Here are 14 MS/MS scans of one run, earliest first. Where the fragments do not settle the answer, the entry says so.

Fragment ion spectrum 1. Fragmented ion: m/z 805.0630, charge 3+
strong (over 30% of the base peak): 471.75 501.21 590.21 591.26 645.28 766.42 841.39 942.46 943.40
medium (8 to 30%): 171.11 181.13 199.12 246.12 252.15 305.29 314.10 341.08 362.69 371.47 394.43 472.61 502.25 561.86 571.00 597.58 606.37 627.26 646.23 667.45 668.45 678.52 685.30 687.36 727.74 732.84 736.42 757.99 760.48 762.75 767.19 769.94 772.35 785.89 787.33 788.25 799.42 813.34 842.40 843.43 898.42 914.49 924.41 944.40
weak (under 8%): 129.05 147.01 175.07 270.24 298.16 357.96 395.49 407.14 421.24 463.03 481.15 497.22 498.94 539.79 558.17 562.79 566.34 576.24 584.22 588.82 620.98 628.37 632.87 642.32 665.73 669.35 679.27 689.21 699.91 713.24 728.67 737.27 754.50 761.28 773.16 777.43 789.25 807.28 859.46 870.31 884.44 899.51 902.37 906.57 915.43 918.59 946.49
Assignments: 147.01 -> y1, 341.08 -> b3-NH3, 471.75 -> b9++, 501.21 -> y4, 502.25 -> y4 isotope, 561.86 -> b11-H2O++, 571.00 -> b11++, 584.22 -> y5-H3PO4, 590.21 -> y17+++, 606.37 -> b12++, 627.26 -> b6-H2O, 628.37 -> b6-H2O isotope, 645.28 -> b6, 646.23 -> b6 isotope, 685.30 -> b14++ or y6-H3PO4, 736.42 -> y14++, 772.35 -> y7-H3PO4 or b16++, 787.33 -> y15++ or y16-H3PO4++, 841.39 -> b8, 842.40 -> b8 isotope, 859.46 -> y8-H3PO4, 870.31 -> y7, 914.49 -> a9, 924.41 -> b9-H2O, 942.46 -> b9, 943.40 -> b9 isotope, 946.49 -> y9-H3PO4
ID: RSNISSPVTPTAASSSSTT(+79.97)PTRK (0.85) / RSNISSPVTPTAASSSS(+79.97)TTPTRK (0.05)
The doubt is over which residue is modified.
Backbone bonds with an ion: 8 of 22

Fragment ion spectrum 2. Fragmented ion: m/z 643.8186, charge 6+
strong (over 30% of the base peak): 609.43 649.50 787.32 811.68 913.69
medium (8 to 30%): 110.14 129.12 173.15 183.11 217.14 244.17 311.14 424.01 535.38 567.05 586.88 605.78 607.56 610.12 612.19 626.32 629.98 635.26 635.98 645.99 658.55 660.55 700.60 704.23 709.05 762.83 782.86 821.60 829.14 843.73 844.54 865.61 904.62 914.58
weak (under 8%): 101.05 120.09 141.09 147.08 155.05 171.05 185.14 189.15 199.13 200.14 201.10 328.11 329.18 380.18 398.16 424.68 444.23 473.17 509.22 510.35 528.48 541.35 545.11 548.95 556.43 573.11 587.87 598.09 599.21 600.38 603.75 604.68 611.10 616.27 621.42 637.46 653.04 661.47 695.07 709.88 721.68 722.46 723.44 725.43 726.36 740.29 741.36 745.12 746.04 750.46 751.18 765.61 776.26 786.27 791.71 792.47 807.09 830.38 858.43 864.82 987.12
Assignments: 110.14 -> immonium H, 120.09 -> immonium F, 129.12 -> y1-H2O, 147.08 -> y1, 173.15 -> a2 or y3++, 183.11 -> b2-H2O, 201.10 -> b2, 244.17 -> y2, 311.14 -> b3-H2O, 329.18 -> b3, 444.23 -> y4, 535.38 -> y9++, 545.11 -> b5, 616.27 -> b6, 658.55 -> y17+++, 704.23 -> y18+++ or b14++, 821.60 -> y14++, 913.69 -> y16++, 987.12 -> y17++
ID: EAQSEAPPSAPDRANLLHFPSAQEEDKERPDVTPK picked at isotope +1 (0.98)
Backbone bonds with an ion: 11 of 34

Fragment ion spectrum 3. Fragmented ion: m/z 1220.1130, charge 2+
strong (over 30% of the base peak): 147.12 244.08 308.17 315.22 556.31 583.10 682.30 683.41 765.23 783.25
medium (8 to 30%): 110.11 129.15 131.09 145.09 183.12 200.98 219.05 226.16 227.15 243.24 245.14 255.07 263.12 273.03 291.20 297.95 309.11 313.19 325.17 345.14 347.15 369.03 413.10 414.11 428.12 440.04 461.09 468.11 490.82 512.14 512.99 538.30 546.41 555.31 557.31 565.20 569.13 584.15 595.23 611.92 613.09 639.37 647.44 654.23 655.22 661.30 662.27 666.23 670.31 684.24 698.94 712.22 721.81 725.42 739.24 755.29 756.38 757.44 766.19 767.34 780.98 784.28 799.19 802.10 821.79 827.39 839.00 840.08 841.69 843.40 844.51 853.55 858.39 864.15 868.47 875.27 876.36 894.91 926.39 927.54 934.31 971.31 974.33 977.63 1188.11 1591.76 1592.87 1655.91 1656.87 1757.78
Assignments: 110.11 -> immonium H, 147.12 -> y1, 244.08 -> y2, 308.17 -> b3, 315.22 -> y3, 428.12 -> y4, 468.11 -> b4, 538.30 -> y5-H2O, 556.31 -> y5, 557.31 -> y5 isotope, 565.20 -> b5-H2O, 583.10 -> b5, 584.15 -> b5 isotope, 654.23 -> a6, 682.30 -> b6, 683.41 -> b6 isotope, 755.29 -> a7, 756.38 -> y7, 765.23 -> b7-H2O, 766.19 -> b7-H2O isotope, 783.25 -> b7, 784.28 -> b7 isotope, 843.40 -> y8, 844.51 -> y8 isotope, 1757.78 -> y16
ID: VAHC(+57.02)DVTPNN(+0.98)LVQM(+15.99)SSIQLAPK (0.35) / VAHC(+57.02)DVTPN(+0.98)NLVQM(+15.99)SSIQLAPK (0.30) / VAHC(+57.02)DVTPNNLVQM(+15.99)SSIQLAPK picked at isotope +1 (0.20)
The 1 Da shift has two readings: isotope or deamidation.
Source protein: SPOC domain-containing protein 1 (Spocd1, B1ASB6) | Protein positions: 484-505 | Protein's organism: Mus musculus

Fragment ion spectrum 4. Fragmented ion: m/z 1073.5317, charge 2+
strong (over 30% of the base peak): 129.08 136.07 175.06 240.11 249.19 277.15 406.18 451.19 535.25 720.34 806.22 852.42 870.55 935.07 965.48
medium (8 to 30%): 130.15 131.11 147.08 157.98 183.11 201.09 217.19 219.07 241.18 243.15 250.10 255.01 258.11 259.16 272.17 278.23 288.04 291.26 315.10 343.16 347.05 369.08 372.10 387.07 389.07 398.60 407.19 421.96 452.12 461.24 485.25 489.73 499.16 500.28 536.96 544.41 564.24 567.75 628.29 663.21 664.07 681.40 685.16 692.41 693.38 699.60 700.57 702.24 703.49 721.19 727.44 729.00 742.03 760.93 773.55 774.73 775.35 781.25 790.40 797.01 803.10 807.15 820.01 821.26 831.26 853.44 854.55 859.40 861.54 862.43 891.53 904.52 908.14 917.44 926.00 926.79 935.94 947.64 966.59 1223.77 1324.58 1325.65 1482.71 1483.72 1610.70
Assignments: 175.06 -> y1, 249.19 -> a2, 277.15 -> b2, 288.04 -> y2, 406.18 -> b3, 451.19 -> y3, 452.12 -> y3 isotope, 535.25 -> b4, 564.24 -> y4, 663.21 -> b5 or y10++, 692.41 -> y5, 693.38 -> y5 isotope, 702.24 -> b6-H2O, 720.34 -> b6, 721.19 -> b6 isotope, 742.03 -> y12++, 806.22 -> y13++, 821.26 -> b7, 852.42 -> y6, 853.44 -> y6 isotope, 870.55 -> y14++, 904.52 -> b8-H2O, 935.07 -> y15++, 965.48 -> y7, 966.59 -> y7 isotope, 1324.58 -> y10, 1325.65 -> y10 isotope, 1482.71 -> y12, 1483.72 -> y12 isotope, 1610.70 -> y13
ID: YLEEKGTTEEIC(+57.02)QIYLR picked at isotope +1 (0.99)
Backbone bonds with an ion: 13 of 16 | Source protein: Eukaryotic translation initiation factor 3 subunit C (Eif3c, Q8R1B4) | Protein positions: 487-503 | Protein's organism: Mus musculus

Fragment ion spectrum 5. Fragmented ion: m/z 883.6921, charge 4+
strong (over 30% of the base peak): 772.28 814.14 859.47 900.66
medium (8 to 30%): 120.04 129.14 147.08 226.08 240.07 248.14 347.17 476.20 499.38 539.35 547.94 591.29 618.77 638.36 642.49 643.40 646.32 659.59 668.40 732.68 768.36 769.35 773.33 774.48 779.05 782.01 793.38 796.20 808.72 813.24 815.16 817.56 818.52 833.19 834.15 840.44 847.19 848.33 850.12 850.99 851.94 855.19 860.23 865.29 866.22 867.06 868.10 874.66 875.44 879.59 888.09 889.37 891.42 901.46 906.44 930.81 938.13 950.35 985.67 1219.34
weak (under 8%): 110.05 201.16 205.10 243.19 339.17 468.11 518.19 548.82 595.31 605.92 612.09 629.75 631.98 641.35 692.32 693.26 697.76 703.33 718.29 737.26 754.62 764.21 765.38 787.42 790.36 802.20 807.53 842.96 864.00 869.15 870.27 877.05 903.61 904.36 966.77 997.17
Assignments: 110.05 -> immonium H, 120.04 -> immonium F, 129.14 -> y1-H2O, 147.08 -> y1, 205.10 -> b2, 248.14 -> y2, 347.17 -> y3, 476.20 -> y4, 499.38 -> b11-H3PO4++, 518.19 -> b6, 547.94 -> b12-H3PO4++, 591.29 -> y5, 618.77 -> b14-H3PO4++, 646.32 -> b7, 692.32 -> y6, 703.33 -> b8, 768.36 -> b17-H3PO4++, 772.28 -> b9-H3PO4, 773.33 -> b9-H3PO4 isotope, 779.05 -> y14++, 782.01 -> b16++, 787.42 -> y7-H2O, 813.24 -> y24+++, 817.56 -> b17++, 859.47 -> precursor-H3PO4++++, 889.37 -> y8-NH3, 900.66 -> y17++, 906.44 -> y8, 950.35 -> b10-NH3 or y18++, 985.67 -> y19++, 1219.34 -> y24++
ID: FGGGQAKGS(+79.97)PKPAAVEAVTAAGSQHIQTLTDEVTK (0.85)
Backbone bonds with an ion: 16 of 34 | Source protein: Methionine--tRNA ligase, cytoplasmic (Mars1, Q68FL6) | Protein positions: 819-853 | Protein's organism: Mus musculus

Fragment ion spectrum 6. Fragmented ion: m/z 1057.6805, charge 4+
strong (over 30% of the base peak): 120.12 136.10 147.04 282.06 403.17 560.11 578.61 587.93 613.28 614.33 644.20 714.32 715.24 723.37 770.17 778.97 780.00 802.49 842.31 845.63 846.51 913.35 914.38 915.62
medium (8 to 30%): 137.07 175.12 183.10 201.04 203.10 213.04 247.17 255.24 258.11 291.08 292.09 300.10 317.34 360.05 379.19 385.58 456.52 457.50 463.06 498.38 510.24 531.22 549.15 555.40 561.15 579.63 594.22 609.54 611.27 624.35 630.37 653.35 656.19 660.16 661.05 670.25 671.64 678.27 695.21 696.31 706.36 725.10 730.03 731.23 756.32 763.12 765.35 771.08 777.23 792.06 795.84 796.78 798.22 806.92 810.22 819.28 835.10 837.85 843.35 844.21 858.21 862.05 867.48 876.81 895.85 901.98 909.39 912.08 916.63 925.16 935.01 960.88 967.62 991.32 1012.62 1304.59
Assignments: 120.12 -> immonium F, 136.10 -> immonium Y, 175.12 -> y1, 379.19 -> y3, 587.93 -> b9++, 613.28 -> y5, 714.32 -> y6, 715.24 -> y6 isotope, 798.22 -> b6-NH3, 842.31 -> y7, 843.35 -> y7 isotope, 845.63 -> y15++, 913.35 -> y8, 914.38 -> y8 isotope, 967.62 -> y17++, 1012.62 -> y9 or y26-H2O+++, 1304.59 -> y11
ID: QYQHEEDEDFYPDSMEYSDEPC(+57.02)GAYEVAQTPHGFR picked at isotope +1 (0.90)
Backbone bonds with an ion: 10 of 34 | Source protein: Activating signal cointegrator 1 complex subunit 1 (Ascc1, Q9D8Z1) | Protein positions: 25-59 | Protein's organism: Mus musculus

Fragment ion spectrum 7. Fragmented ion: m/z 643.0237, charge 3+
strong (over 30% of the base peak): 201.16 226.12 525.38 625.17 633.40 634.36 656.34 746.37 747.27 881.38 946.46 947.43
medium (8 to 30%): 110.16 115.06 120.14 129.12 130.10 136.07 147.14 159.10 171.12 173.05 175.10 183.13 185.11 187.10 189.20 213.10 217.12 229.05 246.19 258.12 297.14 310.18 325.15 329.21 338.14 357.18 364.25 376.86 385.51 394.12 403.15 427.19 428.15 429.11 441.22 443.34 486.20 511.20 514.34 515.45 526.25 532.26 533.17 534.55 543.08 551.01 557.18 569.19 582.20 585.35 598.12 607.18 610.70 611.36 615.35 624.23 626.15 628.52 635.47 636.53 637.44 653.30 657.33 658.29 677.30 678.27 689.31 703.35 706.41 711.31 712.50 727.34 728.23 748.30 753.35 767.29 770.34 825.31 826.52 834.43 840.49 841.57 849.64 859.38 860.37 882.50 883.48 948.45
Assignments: 147.14 -> y1, 201.16 -> a2, 229.05 -> b2, 357.18 -> b3, 403.15 -> y5, 441.22 -> b8++, 486.20 -> b4, 525.38 -> b10-H2O++, 532.26 -> y6, 585.35 -> b5, 633.40 -> y7, 656.34 -> b6, 657.33 -> b6 isotope, 746.37 -> y8, 747.27 -> y8 isotope, 753.35 -> b7, 849.64 -> y17++, 859.38 -> y9, 860.37 -> y9 isotope, 881.38 -> b8, 882.50 -> b8 isotope, 946.46 -> y10, 947.43 -> y10 isotope
ID: DIKEVAPQVSLLTEGGAAK picked at isotope +1 (0.99)
Backbone bonds with an ion: 14 of 18 | Source protein: A-kinase anchor protein 13 (Akap13, E9Q394) | Protein positions: 980-998 | Protein's organism: Mus musculus

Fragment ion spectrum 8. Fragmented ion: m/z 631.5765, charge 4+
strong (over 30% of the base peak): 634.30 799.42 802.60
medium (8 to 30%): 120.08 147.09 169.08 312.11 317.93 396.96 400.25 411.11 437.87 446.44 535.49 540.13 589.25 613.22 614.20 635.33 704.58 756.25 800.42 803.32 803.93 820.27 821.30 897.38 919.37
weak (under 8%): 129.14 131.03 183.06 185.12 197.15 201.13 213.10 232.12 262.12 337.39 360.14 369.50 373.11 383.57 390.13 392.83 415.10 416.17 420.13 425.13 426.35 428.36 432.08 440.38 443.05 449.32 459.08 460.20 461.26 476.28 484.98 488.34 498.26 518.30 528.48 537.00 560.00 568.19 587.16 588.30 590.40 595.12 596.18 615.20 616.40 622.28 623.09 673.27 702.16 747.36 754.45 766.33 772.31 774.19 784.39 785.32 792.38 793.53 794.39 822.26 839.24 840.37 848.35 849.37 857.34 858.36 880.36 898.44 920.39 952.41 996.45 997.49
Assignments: 120.08 -> immonium F, 147.09 -> y1, 169.08 -> b2-NH3, 262.12 -> y2, 317.93 -> y5++, 390.13 -> y3, 461.26 -> b4, 535.49 -> y14+++, 540.13 -> b5-H2O, 634.30 -> y5, 635.33 -> y5 isotope, 673.27 -> b6, 704.58 -> y12++, 747.36 -> y6, 802.60 -> y14++, 803.32 -> b7-NH3, 820.27 -> b7, 848.35 -> y7, 919.37 -> b8, 920.39 -> b8 isotope
ID: GKQFPDFVPVDIDTDTIPFKDK picked at isotope +1 (0.99)
Backbone bonds with an ion: 11 of 21 | Source protein: ATP-dependent RNA helicase DDX55 (Ddx55, Q6ZPL9) | Protein positions: 468-489 | Protein's organism: Mus musculus

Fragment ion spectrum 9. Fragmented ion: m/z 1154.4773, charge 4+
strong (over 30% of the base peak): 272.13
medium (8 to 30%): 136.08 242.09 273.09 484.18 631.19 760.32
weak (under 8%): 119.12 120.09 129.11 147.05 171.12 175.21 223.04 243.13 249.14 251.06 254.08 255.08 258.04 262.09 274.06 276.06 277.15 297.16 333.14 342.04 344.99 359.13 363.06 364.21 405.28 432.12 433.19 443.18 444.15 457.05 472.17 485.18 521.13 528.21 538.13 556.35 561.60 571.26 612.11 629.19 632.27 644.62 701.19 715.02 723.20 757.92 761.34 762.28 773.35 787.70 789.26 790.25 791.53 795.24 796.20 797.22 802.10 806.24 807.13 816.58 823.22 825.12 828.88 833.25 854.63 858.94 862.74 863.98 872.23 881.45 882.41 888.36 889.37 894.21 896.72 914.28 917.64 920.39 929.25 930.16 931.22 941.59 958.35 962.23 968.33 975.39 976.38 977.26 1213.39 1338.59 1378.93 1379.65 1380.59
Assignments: 136.08 -> immonium Y, 175.21 -> y1, 254.08 -> y2-H2O, 255.08 -> y2-NH3, 262.09 -> b2, 272.13 -> y2, 333.14 -> b3, 484.18 -> y4, 485.18 -> y4 isotope, 629.19 -> b6, 631.19 -> y5, 632.27 -> y5 isotope, 760.32 -> y6, 761.34 -> y6 isotope, 789.26 -> b7, 888.36 -> y7, 889.37 -> y7 isotope, 975.39 -> y8, 1338.59 -> y11, 1378.93 -> b23++
ID: TC(+57.02)APAQC(+57.02)PFPTREDC(+57.02)C(+57.02)PAC(+57.02)DSC(+57.02)DYLGVSYLSSQEFPDPR picked at isotope +1 (0.90)
Backbone bonds with an ion: 13 of 38 | Source protein: Kielin/chordin-like protein (Kcp, Q3U492) | Protein positions: 762-800 | Protein's organism: Mus musculus

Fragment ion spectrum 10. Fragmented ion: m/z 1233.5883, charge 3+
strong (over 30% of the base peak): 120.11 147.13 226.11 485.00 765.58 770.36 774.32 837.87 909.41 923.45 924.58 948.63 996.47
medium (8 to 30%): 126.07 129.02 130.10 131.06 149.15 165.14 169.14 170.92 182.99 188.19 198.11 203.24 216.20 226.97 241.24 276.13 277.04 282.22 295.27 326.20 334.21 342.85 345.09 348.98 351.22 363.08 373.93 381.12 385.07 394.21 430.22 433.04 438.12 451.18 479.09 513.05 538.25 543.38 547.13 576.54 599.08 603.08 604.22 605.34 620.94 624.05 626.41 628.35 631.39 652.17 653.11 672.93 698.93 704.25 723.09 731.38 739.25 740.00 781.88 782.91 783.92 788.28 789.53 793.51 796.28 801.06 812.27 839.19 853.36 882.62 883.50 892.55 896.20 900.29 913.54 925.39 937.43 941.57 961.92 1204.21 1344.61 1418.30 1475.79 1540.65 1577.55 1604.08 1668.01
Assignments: 120.11 -> immonium F, 130.10 -> y1-NH3, 147.13 -> y1, 188.19 -> a2, 198.11 -> b2-H2O, 216.20 -> b2 or y2-H2O, 226.11 -> y4++, 363.08 -> b3, 394.21 -> y3, 451.18 -> y4, 538.25 -> y5, 652.17 -> y6, 698.93 -> y13++, 909.41 -> y8, 996.47 -> y9, 1604.08 -> y31++, 1668.01 -> y32++
ID: NTFQEEDFPALVSSAPKPSSAPSSLISAWNSGC(+57.02)SK picked at isotope +2 (0.85)
Backbone bonds with an ion: 10 of 34 | Source protein: E3 ubiquitin-protein ligase ZNF598 (Znf598, Q80YR4) | Protein positions: 474-508 | Protein's organism: Mus musculus

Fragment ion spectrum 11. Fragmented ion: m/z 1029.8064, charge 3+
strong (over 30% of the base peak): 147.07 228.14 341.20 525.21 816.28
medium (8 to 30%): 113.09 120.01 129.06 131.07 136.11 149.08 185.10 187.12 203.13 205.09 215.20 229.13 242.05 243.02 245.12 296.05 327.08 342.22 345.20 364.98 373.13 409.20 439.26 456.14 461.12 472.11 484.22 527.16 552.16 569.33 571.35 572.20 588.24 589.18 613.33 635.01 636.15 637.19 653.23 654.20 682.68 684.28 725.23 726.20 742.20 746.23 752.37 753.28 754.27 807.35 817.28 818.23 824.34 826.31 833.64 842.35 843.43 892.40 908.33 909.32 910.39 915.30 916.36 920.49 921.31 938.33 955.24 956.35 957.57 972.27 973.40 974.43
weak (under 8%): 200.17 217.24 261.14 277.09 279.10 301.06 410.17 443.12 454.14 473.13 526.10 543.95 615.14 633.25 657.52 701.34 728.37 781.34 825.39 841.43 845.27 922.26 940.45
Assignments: 129.06 -> y1-H2O, 136.11 -> immonium Y, 147.07 -> y1, 228.14 -> b2, 341.20 -> b3, 454.14 -> b4, 525.21 -> y4, 526.10 -> y4 isotope, 569.33 -> b5, 653.23 -> y5, 684.28 -> b6, 816.28 -> y6, 817.28 -> y6 isotope, 842.35 -> b8, 915.30 -> y7
ID: LNLLDDGTLMIQNTQEADEGVYQC(+57.02)M(+15.99)AK picked at isotope +1 (0.60) / LNLLDDGTLMIQN(+0.98)TQEADEGVYQC(+57.02)M(+15.99)AK (0.15)

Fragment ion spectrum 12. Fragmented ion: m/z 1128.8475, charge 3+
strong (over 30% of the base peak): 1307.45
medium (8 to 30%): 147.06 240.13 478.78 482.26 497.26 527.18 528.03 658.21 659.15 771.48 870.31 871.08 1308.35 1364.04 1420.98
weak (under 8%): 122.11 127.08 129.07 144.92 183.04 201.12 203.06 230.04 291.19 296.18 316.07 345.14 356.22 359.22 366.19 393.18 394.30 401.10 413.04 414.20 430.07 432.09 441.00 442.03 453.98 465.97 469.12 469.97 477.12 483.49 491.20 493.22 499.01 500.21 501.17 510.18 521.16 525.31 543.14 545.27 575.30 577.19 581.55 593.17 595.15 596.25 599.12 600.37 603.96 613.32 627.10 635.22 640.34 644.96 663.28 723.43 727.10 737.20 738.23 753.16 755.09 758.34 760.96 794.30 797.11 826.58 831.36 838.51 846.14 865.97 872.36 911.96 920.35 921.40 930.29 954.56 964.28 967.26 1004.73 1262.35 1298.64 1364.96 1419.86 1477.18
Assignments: 345.14 -> b4, 359.22 -> y3, 432.09 -> b5, 497.26 -> y4-H2O, 527.18 -> b6-H2O, 545.27 -> b6, 640.34 -> b7-H2O, 658.21 -> b7, 771.48 -> b8, 870.31 -> y15++, 1307.45 -> y23++, 1364.04 -> y24++
ID: DGDGSLILPSEDAVC(+57.02)DC(+57.02)SAQSLASC(+57.02)FIRPSR picked at isotope +1 (0.70) / DGDGSLILPSEDAVC(+57.02)DC(+57.02)SAQ(+0.98)SLASC(+57.02)FIRPSR (0.20)
The 1 Da shift has two readings: isotope or deamidation.
Source protein: Microtubule cross-linking factor 2 (Mtcl2, E1U8D0) | Protein positions: 1596-1626 | Protein's organism: Mus musculus

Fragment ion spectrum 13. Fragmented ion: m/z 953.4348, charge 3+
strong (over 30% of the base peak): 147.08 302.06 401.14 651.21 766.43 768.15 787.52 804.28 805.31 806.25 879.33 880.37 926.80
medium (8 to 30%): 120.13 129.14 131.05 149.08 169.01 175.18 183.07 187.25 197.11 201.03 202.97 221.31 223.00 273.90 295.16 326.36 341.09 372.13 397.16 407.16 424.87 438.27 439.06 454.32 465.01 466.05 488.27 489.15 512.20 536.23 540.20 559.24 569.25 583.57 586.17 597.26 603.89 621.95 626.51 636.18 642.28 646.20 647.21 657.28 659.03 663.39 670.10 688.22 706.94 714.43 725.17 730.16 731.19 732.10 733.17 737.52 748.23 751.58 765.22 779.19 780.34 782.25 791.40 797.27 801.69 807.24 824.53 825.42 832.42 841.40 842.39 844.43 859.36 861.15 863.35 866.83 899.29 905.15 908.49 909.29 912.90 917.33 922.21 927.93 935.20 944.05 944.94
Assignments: 302.06 -> b3, 401.14 -> y3, 488.27 -> y4, 651.21 -> y5, 748.23 -> y6-H2O, 766.43 -> y6, 804.28 -> y13++, 879.33 -> y7, 880.37 -> y7 isotope
ID: MGLYPGLEDFQPVEQC(+57.02)NLDYSPER picked at isotope +1 (0.70)

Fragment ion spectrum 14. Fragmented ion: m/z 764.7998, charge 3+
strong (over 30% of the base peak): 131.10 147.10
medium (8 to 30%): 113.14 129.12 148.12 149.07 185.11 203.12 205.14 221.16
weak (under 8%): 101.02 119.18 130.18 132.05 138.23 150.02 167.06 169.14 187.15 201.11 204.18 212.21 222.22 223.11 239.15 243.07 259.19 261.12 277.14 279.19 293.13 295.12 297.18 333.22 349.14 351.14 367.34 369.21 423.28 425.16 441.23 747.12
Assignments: no ion series assigned
ID: no reliable match

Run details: Derived from Mus musculus. Recorded for this sample: material: foetal testis; time: embryonic day 16.5; genotype: Spocd1 HA-tagged (Spocd1HA/+); treatment: benzonase; extract: anti-HA immunoprecipitation. Peptides were produced with trypsin as the protease. MS2 spectra: HCD, acquired on Orbitrap Fusion Lumos. The fragment scans are low resolution (about ±0.5 m/z).